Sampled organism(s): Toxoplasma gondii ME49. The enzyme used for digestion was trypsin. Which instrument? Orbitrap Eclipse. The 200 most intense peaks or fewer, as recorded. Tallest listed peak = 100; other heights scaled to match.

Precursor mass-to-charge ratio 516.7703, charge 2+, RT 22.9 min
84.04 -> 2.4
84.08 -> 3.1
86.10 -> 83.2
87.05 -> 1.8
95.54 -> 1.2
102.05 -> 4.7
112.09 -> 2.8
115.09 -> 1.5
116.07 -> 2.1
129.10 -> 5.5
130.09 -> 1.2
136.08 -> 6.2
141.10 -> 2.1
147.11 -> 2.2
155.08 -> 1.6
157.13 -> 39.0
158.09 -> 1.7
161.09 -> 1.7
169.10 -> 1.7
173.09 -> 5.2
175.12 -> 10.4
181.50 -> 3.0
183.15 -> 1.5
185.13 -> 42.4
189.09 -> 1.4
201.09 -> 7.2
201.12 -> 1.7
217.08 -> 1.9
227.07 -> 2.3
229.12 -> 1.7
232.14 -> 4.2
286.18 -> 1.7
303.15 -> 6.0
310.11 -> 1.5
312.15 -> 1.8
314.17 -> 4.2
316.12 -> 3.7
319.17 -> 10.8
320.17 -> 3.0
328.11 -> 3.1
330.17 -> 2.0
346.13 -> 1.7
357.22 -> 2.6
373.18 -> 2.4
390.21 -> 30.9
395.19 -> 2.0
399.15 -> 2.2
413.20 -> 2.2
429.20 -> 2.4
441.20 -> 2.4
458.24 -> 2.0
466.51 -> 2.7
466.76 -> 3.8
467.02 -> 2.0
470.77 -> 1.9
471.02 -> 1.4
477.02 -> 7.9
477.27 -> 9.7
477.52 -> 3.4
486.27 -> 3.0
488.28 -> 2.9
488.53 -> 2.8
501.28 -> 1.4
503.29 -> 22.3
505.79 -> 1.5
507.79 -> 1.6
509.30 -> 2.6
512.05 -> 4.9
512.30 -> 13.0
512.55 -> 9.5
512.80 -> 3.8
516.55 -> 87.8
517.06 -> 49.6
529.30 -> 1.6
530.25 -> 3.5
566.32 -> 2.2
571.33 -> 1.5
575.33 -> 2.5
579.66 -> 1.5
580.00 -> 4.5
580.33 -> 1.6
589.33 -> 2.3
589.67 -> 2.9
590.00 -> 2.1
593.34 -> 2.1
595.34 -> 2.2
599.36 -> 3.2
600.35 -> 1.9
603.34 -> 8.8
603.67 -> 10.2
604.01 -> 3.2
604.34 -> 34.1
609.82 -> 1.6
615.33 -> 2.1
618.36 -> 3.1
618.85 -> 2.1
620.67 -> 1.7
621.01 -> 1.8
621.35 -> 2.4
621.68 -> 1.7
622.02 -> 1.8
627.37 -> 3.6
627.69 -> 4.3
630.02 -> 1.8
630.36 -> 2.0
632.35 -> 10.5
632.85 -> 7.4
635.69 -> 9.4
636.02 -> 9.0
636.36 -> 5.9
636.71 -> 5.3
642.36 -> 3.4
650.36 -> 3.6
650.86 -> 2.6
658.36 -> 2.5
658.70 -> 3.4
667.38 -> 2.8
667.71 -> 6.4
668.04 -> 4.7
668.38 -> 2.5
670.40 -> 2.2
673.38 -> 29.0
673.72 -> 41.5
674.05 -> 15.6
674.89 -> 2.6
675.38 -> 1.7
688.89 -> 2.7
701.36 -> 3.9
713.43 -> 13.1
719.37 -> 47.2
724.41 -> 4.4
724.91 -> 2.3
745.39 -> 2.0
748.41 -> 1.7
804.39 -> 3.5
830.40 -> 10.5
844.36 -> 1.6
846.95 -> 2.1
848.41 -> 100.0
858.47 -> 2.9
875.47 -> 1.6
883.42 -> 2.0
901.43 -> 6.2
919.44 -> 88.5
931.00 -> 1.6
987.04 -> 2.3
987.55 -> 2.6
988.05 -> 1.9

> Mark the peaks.
175.12  y1 +R
232.14  y2 +G
319.17  y3 +S
390.21  y4 +A
503.29  y5 +L
604.34  y6 +T
719.37  y7 +D
848.41  y8 +E
919.44  y9 +A
185.13  b2 +IA
314.17  b3 +E
429.20  b4 +D
530.25  b5 +T
158.09  y1-NH3
373.18  y4-NH3
701.36  y7-H2O
830.40  y8-H2O
901.43  y9-H2O
157.13  a2
286.18  a3
173.09  AE-CO internal
189.09  DT-CO internal
201.09  AE internal
217.08  DT internal
312.15  DTL-H2O internal
316.12  AED internal
328.11  EDT-H2O internal
330.17  DTL internal
346.13  EDT internal
84.04  imm. E-H2O
86.10  imm. L/I
102.05  imm. E
112.09  imm. R-NH3

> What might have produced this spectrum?
IAEDTLASGR, probability 99%

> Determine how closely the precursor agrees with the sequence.
Expected m/z 516.7696; deviation +1.3 ppm.

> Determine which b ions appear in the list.
b2, b3, b4 and b5.

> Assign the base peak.
The signal at m/z 848.41 is annotated y8: the last 8 residues (EDTLASGR), charge 1+.